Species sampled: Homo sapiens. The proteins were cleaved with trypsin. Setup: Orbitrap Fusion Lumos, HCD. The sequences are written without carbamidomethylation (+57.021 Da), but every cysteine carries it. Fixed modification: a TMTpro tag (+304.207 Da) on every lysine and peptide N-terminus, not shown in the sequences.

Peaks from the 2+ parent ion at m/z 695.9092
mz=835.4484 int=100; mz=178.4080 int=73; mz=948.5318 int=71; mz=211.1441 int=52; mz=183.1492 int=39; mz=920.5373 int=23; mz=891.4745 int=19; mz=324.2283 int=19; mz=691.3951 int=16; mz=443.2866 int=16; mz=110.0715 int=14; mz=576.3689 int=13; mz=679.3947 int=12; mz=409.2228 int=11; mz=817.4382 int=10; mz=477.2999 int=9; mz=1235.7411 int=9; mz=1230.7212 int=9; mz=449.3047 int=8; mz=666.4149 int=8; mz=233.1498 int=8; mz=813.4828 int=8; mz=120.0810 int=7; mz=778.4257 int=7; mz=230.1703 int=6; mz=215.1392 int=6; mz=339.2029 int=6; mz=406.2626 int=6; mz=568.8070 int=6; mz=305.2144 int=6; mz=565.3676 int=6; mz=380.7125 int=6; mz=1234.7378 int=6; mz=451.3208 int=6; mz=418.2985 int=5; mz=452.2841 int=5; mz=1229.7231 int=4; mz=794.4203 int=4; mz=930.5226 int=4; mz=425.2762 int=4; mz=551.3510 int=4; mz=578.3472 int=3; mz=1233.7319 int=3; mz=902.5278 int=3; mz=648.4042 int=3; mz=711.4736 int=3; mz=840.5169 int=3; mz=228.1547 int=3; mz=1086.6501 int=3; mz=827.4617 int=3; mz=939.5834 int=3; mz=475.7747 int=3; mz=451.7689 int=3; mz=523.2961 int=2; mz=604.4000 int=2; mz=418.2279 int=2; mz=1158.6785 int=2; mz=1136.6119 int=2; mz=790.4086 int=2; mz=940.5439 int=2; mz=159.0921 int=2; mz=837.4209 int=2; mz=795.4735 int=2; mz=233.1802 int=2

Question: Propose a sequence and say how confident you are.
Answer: TAVDSGIPLLT
Assignment confidence: firm

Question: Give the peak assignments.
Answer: y2+ 233.1498 | y4+ 443.2866 | b1+ 406.2626 | b2+ 477.2999 | b3+ 576.3689 | b4+ 691.3951 | b5+ 778.4257 | b6+ 835.4484 | b7+ 948.5318 | b9+ 1158.6785 | y2-H2O+ 215.1392 | y4-H2O+ 425.2762 | b6-H2O+ 817.4382 | b7-H2O+ 930.5226 | a2+ 449.3047 | a7+ 920.5373 | int(IPL) 324.2283 | intact tag 305.2144